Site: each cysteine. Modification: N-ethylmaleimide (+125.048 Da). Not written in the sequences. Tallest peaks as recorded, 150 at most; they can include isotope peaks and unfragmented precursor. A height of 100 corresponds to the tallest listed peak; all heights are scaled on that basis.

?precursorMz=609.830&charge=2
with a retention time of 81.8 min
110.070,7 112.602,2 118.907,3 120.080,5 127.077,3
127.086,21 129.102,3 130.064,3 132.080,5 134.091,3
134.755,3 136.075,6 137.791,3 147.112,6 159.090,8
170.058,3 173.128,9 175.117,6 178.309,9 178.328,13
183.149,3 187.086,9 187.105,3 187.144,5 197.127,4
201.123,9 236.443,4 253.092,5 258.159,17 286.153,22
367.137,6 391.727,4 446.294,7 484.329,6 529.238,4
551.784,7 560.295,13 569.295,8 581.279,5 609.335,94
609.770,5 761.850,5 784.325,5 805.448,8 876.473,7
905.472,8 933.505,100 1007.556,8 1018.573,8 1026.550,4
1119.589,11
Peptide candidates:
#1 VWGADMLSIVK | firm
Mods: none
Monoisotopic mass: 1217.6478 Da
Intensity explained: 44%
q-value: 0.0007
Precursor neutral mass: 1217.645 Da
Fragment annotation:
147.112 y1
446.294 y4
805.448 y7
876.473 y8
933.505 y9
1119.589 y10
560.295 y10^2
286.153 b2
529.238 b5
129.102 y1-H2O
551.784 y10-NH3^2
258.159 a2
173.128 int(LS-CO)
201.123 int(LS)
159.090 immonium W

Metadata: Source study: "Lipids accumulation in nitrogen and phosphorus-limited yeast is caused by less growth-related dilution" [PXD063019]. Species listed for the study: Yarrowia lipolytica and Rhodotorula toruloides. Cleaved with trypsin. Note that fragmentation was by HCD.